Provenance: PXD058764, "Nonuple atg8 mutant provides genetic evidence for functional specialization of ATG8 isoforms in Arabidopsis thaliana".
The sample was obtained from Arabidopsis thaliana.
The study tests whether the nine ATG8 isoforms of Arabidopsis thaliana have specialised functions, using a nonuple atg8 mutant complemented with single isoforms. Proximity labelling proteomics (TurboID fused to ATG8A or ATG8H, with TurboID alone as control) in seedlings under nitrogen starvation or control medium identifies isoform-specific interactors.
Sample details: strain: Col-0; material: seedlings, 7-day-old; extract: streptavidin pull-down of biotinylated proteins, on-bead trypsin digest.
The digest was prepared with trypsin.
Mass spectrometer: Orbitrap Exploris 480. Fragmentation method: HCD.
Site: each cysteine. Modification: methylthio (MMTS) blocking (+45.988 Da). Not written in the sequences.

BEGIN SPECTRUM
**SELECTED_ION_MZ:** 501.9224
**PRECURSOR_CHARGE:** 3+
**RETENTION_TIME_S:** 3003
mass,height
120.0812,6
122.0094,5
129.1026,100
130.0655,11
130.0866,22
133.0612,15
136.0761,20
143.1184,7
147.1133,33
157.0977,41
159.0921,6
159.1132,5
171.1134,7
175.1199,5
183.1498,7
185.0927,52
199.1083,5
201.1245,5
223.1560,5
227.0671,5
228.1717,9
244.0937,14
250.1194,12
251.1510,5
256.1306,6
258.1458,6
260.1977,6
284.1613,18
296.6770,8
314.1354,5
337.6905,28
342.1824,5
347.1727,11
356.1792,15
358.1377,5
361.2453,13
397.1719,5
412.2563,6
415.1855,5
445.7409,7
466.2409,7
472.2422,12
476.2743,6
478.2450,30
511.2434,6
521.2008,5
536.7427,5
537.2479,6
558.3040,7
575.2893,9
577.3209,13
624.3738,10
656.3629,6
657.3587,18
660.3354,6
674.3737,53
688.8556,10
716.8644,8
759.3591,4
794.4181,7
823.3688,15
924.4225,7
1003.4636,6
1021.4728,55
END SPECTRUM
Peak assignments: y1+ +K = 147.1133, y2+ +L = 260.1977, y3+ +T = 361.2453, y4+ +D = 476.2743, y5+ +T = 577.3209, y6+ +P = 674.3737, y6++ = 337.6905, y7+ +C = 823.3688, y8+ +T = 924.4225, y9+ +P = 1021.4728, y9++ = 511.2434, y10++ +K = 575.2893, y12++ +AV = 660.3354, y13++ +P[+15.9949] = 716.8644, y13+++ = 478.2450, b2+ +AP[+15.9949] = 185.0927, b3+ +A = 256.1306, y1-H2O+ = 129.1026, y1-NH3+ = 130.0866, y6-H2O+ = 656.3629, y9-H2O+ = 1003.4636, a2+ = 157.0977, internal AV-CO = 143.1184, internal AV = 171.1134, internal PT = 199.1083, internal VK = 228.1717, internal P[+15.9949]AV = 284.1613, internal PTD = 314.1354, internal P[+15.9949]AVK = 412.2563, internal PTDT = 415.1855
Likeliest peptide: AP[+15.9949]AVKPTCPTDTLK
ID confidence: fairly confident, 90%
Modified residues: oxidation on P2
Calculated monoisotopic mass: 1502.7473 Da
Explained intensity: 67%
Bond coverage: 13 of 13
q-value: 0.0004
Source protein: At2g45180 (At2g45180, Q42044)
Protein positions: 45-58
Species: Arabidopsis thaliana